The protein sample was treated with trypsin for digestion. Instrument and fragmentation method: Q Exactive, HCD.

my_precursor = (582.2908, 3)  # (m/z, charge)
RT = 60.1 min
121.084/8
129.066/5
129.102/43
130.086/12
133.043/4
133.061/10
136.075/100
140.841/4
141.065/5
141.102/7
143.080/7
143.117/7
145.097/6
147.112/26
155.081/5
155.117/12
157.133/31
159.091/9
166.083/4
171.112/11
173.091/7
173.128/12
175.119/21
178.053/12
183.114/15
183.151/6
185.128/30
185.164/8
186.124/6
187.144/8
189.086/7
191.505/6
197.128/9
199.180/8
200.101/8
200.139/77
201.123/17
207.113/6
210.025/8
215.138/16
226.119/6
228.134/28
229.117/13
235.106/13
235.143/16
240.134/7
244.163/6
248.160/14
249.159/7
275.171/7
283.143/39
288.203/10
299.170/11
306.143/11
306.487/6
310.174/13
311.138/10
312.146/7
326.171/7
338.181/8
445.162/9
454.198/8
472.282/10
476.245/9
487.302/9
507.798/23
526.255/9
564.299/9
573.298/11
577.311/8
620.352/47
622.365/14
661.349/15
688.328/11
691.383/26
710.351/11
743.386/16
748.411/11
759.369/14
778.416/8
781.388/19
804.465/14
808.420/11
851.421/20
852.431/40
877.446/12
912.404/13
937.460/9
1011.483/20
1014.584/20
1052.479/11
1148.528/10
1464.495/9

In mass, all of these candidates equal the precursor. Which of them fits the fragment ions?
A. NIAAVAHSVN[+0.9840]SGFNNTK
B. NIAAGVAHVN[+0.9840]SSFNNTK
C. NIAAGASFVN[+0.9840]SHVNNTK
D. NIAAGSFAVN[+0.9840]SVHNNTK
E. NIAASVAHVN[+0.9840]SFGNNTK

Option B. b and y ions matched in the spectrum: 7 for A, 10 for B, 7 for C, 7 for D and 7 for E.

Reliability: high, 95%
Ions assigned: y1+ = 147.11, y2+ = 248.16, y4+ = 476.25, y6+ = 710.35, y8+ = 912.40, y10+ = 1148.53, y13++ = 688.33, y15++ = 759.37, b2+ = 228.13, b3+ = 299.17, y1-H2O+ = 129.10, y1-NH3+ = 130.09, y3-NH3++ = 173.09, a2+ = 200.14